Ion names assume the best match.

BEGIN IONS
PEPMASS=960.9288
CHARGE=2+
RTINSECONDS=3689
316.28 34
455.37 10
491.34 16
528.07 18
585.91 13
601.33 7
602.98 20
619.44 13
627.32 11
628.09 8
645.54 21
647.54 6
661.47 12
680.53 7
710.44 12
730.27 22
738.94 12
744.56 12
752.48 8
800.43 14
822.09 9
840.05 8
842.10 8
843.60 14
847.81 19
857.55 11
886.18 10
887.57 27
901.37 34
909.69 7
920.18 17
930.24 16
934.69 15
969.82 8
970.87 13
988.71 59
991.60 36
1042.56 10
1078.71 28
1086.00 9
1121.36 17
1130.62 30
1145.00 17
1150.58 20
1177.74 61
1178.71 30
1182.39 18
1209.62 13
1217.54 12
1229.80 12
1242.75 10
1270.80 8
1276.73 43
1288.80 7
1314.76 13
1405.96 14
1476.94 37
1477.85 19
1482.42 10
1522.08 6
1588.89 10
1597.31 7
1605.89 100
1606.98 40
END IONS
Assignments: 316.28 is y3 | 645.54 is y6 | 744.56 is y7 | 843.60 is y8 | 991.60 is b9 | 1078.71 is b10 | 1177.74 is b11 | 1276.73 is b12 | 1405.96 is b13 | 1476.94 is b14 | 1605.89 is b15 | 1588.89 is b15-NH3 | 1178.71 is b11 iso1 | 1477.85 is b14 iso1 | 1606.98 is b15 iso1
Call: AARFDEDGESVVEAEPAE - 0.90
Mods: none
Formula: C80H121N21O34
Calculated mass: 1919.8385 Da
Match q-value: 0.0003
Protein: Large ribosomal subunit protein eL31 (rpl31e, A0A558GAF8)
Residues: 75-92
Residues whose order the peaks leave open: A1-E9, P16-E18

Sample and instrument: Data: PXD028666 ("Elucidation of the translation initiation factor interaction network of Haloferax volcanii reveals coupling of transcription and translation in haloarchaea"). The analysed material came from Haloferax volcanii. Experimental condition: material: cytoplasmic extract, nickel affinity eluate; extract: His6-tag co-affinity isolation, tryptic digest. The protein sample was treated with trypsin for digestion. Note that the data were acquired on LTQ Orbitrap Velos with CID fragmentation. Fragment masses are of low resolution, good to about 0.5 m/z.